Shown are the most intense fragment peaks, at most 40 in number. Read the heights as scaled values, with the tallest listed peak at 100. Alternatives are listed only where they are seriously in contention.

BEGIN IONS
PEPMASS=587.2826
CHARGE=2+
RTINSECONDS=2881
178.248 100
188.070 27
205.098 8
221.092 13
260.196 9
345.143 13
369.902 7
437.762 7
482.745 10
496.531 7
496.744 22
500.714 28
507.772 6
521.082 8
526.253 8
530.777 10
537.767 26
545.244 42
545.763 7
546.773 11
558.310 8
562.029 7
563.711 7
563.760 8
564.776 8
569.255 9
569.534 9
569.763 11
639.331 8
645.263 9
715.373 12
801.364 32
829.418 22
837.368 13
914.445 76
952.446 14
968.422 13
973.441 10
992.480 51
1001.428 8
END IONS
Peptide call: VTEKAWNYY
Probability correct: 99%
Alternatives: nothing close
Modifications: none
Backbone bonds with an ion: 5 of 8
Organism: Homo sapiens
Order not shown by the fragments: V1-T2, E3-A5
Ions assigned: 345.143 = y2; 645.263 = y4; 973.441 = y7; 715.373 = b6; 829.418 = b7; 992.480 = b8; 496.744 = b8(2+)

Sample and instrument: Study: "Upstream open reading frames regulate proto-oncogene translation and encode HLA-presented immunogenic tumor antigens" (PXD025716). Sample origin: Homo sapiens. Experimental condition: material: CD34-enriched hematopoietic progenitor cells from mobilized blood; clinical group: benign (no hematological malignancy); extract: HLA class I peptides (W6/32 immunoaffinity); method: nano-LC-MS/MS, Orbitrap Fusion Lumos, CID, positive. The spectra come from peptides that were not subjected to protease digestion. Frag. method: CID.